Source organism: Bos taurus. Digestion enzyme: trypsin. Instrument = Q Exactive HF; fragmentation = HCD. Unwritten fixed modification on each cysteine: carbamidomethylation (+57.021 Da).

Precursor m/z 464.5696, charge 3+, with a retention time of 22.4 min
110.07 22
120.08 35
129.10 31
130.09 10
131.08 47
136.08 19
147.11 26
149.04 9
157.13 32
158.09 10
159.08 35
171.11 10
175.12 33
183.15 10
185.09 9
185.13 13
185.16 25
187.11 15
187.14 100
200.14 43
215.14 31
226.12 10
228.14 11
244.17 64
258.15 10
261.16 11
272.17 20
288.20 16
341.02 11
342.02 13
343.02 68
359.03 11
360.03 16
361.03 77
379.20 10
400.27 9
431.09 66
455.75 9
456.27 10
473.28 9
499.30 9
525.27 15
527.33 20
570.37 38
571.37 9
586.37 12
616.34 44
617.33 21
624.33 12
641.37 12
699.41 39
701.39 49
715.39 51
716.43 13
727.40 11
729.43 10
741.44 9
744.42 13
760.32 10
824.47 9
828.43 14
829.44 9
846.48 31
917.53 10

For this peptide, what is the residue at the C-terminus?
R (arginine).

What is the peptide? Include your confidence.
SAGGSDAFEGLKPR [very strong, 99%]

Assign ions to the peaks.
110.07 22 ?
120.08 35 imm F
129.10 31 ?
130.09 10 ?
131.08 47 a2
136.08 19 ?
147.11 26 ?
149.04 9 ?
157.13 32 ?
158.09 10 y1-NH3
159.08 35 b2
171.11 10 ?
175.12 33 y1
183.15 10 ?
185.09 9 ?
185.13 13 ?
185.16 25 ?
187.11 15 ?
187.14 100 ?
200.14 43 ?
215.14 31 ?
226.12 10 ?
228.14 11 ?
244.17 64 ?
258.15 10 ?
261.16 11 ?
272.17 20 y2
288.20 16 ?
341.02 11 ?
342.02 13 ?
343.02 68 ?
359.03 11 ?
360.03 16 ?
361.03 77 ?
379.20 10 ?
400.27 9 y3
431.09 66 ?
455.75 9 ?
456.27 10 ?
473.28 9 ?
499.30 9 ?
525.27 15 ?
527.33 20 ?
570.37 38 y5
571.37 9 ?
586.37 12 ?
616.34 44 ?
617.33 21 ?
624.33 12 ?
641.37 12 ?
699.41 39 y6
701.39 49 ?
715.39 51 ?
716.43 13 ?
727.40 11 ?
729.43 10 ?
741.44 9 ?
744.42 13 ?
760.32 10 ?
824.47 9 ?
828.43 14 ?
829.44 9 ?
846.48 31 y7
917.53 10 y8

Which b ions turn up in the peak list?
b2.

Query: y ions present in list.
y1, y2, y3, y5, y6, y7 and y8.